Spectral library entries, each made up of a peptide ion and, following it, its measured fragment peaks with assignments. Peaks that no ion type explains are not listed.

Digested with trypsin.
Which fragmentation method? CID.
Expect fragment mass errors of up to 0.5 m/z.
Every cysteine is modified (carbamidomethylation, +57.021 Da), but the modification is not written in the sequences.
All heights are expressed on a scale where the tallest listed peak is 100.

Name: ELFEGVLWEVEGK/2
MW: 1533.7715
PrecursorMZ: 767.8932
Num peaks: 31
333.07 19 y3
372.05 14 b3-H2O
432.07 23 y4
558.02 24 b5-H2O
561.10 61 y5
562.04 24 y5 M+1
647.20 44 y11 2+
657.11 59 b6-H2O
658.06 26 b6-H2O M+1
675.10 32 b6
676.12 17 b6 M+1
747.10 87 y6
748.11 48 y6 M+1
788.18 27 b7
789.21 13 b7 M+1
860.17 100 y7
861.18 58 y7 M+1
956.26 15 b8-H2O
959.18 15 y8
974.11 20 b8
975.16 11 b8 M+1
1016.24 46 y9
1017.23 38 y9 M+1
1103.22 11 b9
1145.22 15 y10
1202.21 19 b10
1203.29 14 b10 M+1
1292.31 16 y11
1293.30 11 y11 M+1
1331.23 17 b11
1332.26 13 b11 M+1
Conf.: almost certain

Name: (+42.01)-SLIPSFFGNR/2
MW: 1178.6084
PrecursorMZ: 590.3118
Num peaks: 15
224.97 13 b2-H2O
243.05 8 b2
328.04 13 a3 or y3-H2O
346.06 2 y3
356.07 54 b3
357.02 12 b3 M+1
412.75 25 y7 2+
469.25 5 y8 2+
493.06 4 y4
494.00 1 y4 M+1
581.37 9 p-H2O 2+
669.05 3 b6-H2O
670.05 1 b6-H2O M+1
824.16 100 y7
825.11 53 y7 M+1
Conf.: almost certain